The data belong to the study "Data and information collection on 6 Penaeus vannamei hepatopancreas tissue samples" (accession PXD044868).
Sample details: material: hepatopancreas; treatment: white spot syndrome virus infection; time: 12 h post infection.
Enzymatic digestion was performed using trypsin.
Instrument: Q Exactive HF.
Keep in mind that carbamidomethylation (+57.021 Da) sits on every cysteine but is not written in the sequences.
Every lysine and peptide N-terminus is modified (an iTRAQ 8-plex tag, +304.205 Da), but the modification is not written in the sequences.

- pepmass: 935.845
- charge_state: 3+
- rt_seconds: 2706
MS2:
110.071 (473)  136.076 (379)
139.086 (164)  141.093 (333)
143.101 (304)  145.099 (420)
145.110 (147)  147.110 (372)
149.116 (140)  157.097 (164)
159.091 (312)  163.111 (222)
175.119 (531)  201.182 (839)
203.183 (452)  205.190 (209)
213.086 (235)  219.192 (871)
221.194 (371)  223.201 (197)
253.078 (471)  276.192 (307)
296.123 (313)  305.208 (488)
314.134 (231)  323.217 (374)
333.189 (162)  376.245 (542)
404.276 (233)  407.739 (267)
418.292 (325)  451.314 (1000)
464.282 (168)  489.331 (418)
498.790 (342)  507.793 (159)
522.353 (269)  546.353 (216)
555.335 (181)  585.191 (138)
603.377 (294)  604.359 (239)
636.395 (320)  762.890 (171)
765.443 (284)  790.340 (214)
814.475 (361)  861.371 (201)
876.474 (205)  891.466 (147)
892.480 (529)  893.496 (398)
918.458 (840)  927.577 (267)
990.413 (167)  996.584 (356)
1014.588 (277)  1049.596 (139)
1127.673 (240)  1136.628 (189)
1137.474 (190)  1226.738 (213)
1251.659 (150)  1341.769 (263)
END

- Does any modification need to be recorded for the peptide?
  None to report.

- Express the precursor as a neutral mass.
  Take the m/z, subtract 1.00728, multiply what remains by 3, and you get 2804.513 Da.

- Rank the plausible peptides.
  ALGGPGGLSLVDVNDSGVQENAK, 99%

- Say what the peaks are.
  376.245: b1; 451.314: y1; 489.331: b2; 522.353: y2; 546.353: b3; 603.377: b4; 636.395: y3; 765.443: y4; 814.475: b7; 876.474: y5-NH3; 893.496: y5; 996.584: b9-H2O; 1014.588: b9; 1049.596: y7; 1127.673: b10; 1136.628: y8; 1226.738: b11; 1251.659: y9; 1341.769: b12

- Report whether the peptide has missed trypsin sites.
  No missed cleavages.

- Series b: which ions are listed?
  b1, b2, b3, b4, b7, b9, b10, b11 and b12.

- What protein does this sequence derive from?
  Putative cysteine proteinase (C7M84_013855, A0A3R7QHX6), residues 810 to 832.